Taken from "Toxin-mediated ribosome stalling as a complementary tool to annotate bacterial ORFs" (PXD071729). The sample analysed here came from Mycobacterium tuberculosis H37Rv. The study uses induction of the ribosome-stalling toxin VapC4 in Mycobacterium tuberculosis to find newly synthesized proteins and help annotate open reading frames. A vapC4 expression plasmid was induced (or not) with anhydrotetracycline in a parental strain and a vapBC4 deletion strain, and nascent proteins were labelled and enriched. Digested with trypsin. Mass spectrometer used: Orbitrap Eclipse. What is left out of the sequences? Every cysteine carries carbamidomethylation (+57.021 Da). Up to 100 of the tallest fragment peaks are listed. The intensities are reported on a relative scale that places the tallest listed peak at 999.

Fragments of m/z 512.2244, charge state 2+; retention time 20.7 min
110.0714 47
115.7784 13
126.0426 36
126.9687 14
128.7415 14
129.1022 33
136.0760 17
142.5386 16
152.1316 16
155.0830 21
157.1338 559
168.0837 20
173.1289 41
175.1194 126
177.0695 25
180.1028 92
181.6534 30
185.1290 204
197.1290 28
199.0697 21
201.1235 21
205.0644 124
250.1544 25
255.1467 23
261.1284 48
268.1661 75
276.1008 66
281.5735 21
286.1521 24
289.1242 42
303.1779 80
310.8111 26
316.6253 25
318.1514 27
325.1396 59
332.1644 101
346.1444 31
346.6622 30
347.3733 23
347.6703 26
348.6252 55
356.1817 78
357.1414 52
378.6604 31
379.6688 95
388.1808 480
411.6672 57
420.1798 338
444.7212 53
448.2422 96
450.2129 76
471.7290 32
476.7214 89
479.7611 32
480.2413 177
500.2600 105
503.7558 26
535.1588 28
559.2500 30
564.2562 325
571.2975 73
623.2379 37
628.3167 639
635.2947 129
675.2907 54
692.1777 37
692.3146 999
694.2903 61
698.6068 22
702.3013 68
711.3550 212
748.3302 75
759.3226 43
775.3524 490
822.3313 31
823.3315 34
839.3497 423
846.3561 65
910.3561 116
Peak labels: a2 173.1289; y1 175.1194; b2 201.1235; y5-CH4SO 559.2500; y5 623.2379; y6 694.2903; y7-CH4SO 759.3226; y7 823.3315; y8-CH4SO 846.3561; y8 910.3561
Suggested sequence: ISEAGM(ox)EDR, highly likely, 90%
PTMs: oxidation on M6
Theoretical neutral mass: 1022.4339 Da
Cleavages seen: 5 of 8
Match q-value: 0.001
Organism: Mycobacterium tuberculosis
Residues the ladder does not order: G5-D8